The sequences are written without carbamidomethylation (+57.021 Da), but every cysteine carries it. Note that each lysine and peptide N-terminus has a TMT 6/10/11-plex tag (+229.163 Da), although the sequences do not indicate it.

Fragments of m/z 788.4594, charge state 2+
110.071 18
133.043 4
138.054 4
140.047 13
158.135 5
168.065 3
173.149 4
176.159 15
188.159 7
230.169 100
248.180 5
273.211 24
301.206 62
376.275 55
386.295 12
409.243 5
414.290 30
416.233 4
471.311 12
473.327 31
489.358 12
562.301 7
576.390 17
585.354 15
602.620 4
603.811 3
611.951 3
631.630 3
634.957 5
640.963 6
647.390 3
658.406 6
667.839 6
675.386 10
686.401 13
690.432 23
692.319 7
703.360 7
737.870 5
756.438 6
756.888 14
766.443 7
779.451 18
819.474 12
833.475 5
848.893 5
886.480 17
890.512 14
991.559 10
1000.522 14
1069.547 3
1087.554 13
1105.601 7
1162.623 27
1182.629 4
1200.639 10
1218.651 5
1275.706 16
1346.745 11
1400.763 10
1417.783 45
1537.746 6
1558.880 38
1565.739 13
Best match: AIGNTAQ(+0.98)NSLK (firm, 99%)
PTMs: deamidation on Q7 | Elemental formula: C62[13C]8H120N16[15N]2O22 | Error: +0.6 ppm | Share of listed intensity explained: 61% | Bond coverage: 10 of 10 | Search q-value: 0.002 | Neutral mass: 1574.904 Da
Fragment ions: 230.169 -> cleaved tag, 301.206 -> b1, 376.275 -> y1, 414.290 -> b2, 1162.623 -> y9, 273.211 -> a1, 690.432 -> y4, 779.451 -> precursor-H2O 2+, 886.480 -> b7, 576.390 -> y3, 1275.706 -> y10, 585.354 -> b4, 1000.522 -> b8, 890.512 -> y6, 686.401 -> b5, 1087.554 -> b9, 386.295 -> a2, 819.474 -> y5, 471.311 -> b3, 489.358 -> y2, 1200.639 -> b10, 991.559 -> y7, 1105.601 -> y8, 658.406 -> a5, 1182.629 -> b10-H2O, 1069.547 -> b9-H2O

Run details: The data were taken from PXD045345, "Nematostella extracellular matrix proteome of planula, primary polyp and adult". Origin (species): Nematostella vectensis. Recorded for this sample: material: decellularized mesoglea (extracellular matrix). The enzyme used for digestion was trypsin. The measurements were made on Q Exactive.